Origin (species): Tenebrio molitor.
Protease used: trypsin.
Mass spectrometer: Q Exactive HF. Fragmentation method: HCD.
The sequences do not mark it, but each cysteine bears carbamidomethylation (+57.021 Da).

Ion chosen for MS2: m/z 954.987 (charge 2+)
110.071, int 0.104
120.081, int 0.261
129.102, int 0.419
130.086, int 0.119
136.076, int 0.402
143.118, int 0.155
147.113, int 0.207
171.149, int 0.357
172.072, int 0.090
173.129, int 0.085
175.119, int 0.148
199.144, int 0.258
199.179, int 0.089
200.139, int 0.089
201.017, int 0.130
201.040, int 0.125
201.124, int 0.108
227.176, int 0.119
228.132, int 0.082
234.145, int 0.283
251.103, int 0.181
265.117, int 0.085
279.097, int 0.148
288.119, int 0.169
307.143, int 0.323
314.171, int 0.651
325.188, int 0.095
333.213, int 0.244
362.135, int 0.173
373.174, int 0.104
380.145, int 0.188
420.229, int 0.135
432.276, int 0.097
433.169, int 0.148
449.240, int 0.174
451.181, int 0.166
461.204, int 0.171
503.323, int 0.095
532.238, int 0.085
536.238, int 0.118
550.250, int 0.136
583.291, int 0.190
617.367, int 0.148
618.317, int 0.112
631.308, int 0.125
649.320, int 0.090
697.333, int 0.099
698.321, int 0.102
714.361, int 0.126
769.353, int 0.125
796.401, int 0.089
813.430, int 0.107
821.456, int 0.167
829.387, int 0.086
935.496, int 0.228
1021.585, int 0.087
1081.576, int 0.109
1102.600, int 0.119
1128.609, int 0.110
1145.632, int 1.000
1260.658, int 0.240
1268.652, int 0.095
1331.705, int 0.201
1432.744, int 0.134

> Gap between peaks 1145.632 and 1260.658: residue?
Between the peaks lies a gap of 115.026, matching aspartate (D), for which the residue mass is 115.027.

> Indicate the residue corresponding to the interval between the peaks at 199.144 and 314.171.
The separation is 115.027, consistent with aspartate (D) at residue mass 115.027.

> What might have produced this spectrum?
VVDYTADPINGFNAVVSK (firm)

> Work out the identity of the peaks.
| m/z | ion |
|---|---|
| 147.113 | y(1) |
| 234.145 | y(2) |
| 333.213 | y(3) |
| 503.323 | y(5) |
| 617.367 | y(6) |
| 821.456 | y(8) |
| 935.496 | y(9) |
| 1145.632 | y(11) |
| 1260.658 | y(12) |
| 1331.705 | y(13) |
| 1432.744 | y(14) |
| 199.144 | b(2) |
| 314.171 | b(3) |
| 649.320 | b(6) |
| 129.102 | y(1)-H2O |
| 130.086 | y(1)-NH3 |
| 1128.609 | y(11)-NH3 |
| 631.308 | b(6)-H2O |
| 171.149 | a(2) |
| 172.072 | int NG |
| 200.139 | int IN-CO |
| 228.132 | int IN |
| 251.103 | int DY-CO |
| 265.117 | int YT |
| 279.097 | int DY |
| 288.119 | int TAD |
| 325.188 | int PIN |
| 362.135 | int DYT-H2O |
| 380.145 | int DYT |
| 451.181 | int DYTA |
| 120.081 | immonium F |
| 136.076 | immonium Y |